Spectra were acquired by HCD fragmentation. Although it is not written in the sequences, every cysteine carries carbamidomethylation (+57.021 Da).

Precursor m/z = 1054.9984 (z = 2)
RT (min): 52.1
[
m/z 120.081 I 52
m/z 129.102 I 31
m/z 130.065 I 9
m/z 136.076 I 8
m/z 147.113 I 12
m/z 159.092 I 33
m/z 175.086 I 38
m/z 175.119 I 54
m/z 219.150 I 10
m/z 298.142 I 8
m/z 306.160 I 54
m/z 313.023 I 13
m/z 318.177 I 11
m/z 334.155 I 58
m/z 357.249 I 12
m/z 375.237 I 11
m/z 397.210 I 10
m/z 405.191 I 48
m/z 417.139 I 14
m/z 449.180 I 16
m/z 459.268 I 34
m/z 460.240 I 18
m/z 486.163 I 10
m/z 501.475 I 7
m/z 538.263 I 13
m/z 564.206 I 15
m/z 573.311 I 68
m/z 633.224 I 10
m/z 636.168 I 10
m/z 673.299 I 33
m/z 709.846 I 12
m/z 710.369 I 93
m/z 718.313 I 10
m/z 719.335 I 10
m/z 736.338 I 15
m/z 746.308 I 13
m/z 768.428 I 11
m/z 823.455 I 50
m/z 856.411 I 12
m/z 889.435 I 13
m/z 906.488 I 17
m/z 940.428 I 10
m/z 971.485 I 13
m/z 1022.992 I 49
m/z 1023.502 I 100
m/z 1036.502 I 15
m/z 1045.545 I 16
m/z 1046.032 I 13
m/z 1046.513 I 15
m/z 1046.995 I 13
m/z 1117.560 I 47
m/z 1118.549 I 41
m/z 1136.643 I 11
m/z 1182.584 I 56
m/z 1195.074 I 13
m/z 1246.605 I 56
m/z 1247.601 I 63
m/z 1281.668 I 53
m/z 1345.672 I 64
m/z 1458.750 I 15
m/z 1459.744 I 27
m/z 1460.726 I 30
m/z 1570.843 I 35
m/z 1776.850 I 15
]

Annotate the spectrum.
175.119 (y1+ +R), 459.268 (y4+ +GNL), 573.311 (y5+ +N), 710.369 (y6+ +H), 823.455 (y7+ +I), 1117.560 (y9+ +FM(+15.99)), 1246.605 (y10+ +E), 1345.672 (y11+ +V), 1458.750 (y12+ +I), 334.155 (b2+ +FW), 449.180 (b3+ +D), 564.206 (b4+ +D), 906.488 (y8-CH4SO+), 1281.668 (y11-CH4SO+), 633.224 (b5-H2O+), 746.308 (b6-H2O+), 306.160 (a2+), 1022.992 (precursor-CH4SO++), 417.139 (internal-WDD), 120.081 (imm(F)), 159.092 (imm(W)), 1023.502 (precursor-CH4SO++ isotope), 1247.601 (y10+ isotope)

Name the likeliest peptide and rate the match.
FWDDSIVEFM(+15.99)IHNGNLR
How sure: 99%

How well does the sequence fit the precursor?
m/z (calc) = 1054.9966; error = +1.7 ppm.

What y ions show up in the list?
y1, y4, y5, y6, y7, y9, y10, y11 and y12.

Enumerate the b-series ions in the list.
b2, b3 and b4.